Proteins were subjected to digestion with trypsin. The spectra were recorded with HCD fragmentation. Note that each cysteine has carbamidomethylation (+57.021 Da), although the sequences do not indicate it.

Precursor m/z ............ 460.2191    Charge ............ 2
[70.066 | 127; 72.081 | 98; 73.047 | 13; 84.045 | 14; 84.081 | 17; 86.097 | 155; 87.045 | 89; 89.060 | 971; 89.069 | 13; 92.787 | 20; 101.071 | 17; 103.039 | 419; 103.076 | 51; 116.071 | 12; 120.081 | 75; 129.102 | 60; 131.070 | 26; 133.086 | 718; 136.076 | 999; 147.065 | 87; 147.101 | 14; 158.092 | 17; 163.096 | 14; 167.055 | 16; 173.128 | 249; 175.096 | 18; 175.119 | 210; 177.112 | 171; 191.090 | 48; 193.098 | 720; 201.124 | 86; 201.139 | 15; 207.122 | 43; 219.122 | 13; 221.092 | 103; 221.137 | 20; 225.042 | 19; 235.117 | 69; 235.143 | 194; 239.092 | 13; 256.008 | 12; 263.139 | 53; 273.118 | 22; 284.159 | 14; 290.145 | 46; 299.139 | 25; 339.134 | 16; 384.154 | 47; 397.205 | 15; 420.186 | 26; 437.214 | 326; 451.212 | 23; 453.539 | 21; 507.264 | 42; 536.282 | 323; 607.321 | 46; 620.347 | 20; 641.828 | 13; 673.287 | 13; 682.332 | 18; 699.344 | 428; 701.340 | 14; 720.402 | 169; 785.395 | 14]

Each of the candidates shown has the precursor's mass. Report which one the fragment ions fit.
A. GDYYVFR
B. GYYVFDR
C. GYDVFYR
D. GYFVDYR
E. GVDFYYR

B fits best. The matched b and y ions number 1 for A, 7 for B, 3 for C, 3 for D and 1 for E.

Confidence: very strong
Fragment matches:
m/z 136.08: immonium Y
m/z 193.10: a2
m/z 699.34: y5
m/z 437.21: y3
m/z 536.28: y4
m/z 175.12: y1
m/z 235.14: int(YV-28)
m/z 221.09: b2
m/z 72.08: immonium V
m/z 120.08: immonium F
m/z 263.14: int(YV)
m/z 384.15: b3
m/z 290.15: y2
m/z 420.19: y3-17
m/z 451.21: parent-18^2+
m/z 273.12: y2-17
m/z 158.09: y1-17